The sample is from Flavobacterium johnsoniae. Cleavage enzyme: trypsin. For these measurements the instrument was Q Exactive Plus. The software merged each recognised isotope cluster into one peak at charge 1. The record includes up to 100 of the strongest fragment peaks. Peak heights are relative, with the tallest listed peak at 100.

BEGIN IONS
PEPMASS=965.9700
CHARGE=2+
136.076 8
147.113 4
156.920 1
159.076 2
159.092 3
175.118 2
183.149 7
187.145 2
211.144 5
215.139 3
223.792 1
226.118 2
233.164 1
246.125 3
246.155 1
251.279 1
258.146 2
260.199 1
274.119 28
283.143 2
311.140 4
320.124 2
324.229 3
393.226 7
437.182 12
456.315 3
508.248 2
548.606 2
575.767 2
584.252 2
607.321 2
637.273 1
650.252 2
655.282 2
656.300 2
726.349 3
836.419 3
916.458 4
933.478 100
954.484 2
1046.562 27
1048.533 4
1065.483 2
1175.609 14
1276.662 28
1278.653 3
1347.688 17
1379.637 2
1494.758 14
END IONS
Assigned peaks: 136.076 -> Y immonium, 159.092 -> W immonium, 175.118 -> y1, 183.149 -> internal-IP-CO, 211.144 -> internal-IP, 246.125 -> a2, 246.155 -> y2, 274.119 -> b2, 283.143 -> internal-YF-CO, 311.140 -> internal-YF, 393.226 -> y3, 437.182 -> b3, 508.248 -> y4, 584.252 -> b4, 607.321 -> y5, 637.273 -> b5-H2O, 655.282 -> b5, 836.419 -> y7, 916.458 -> y8-NH3, 933.478 -> y8, 1046.562 -> y9, 1175.609 -> y10, 1276.662 -> y11, 1347.688 -> y12, 1494.758 -> y13
Call: SWYFATEIPTQVDFAR (0.99)
Precursor mass error: -0.3 ppm
Explained intensity: 85%
Bonds covered: 13 of 15
From protein: Uncharacterized lipoprotein YddW, UPF0748 family (SAMN05444388_106142, A0A1M5Q0T9)
Organism: Flavobacterium johnsoniae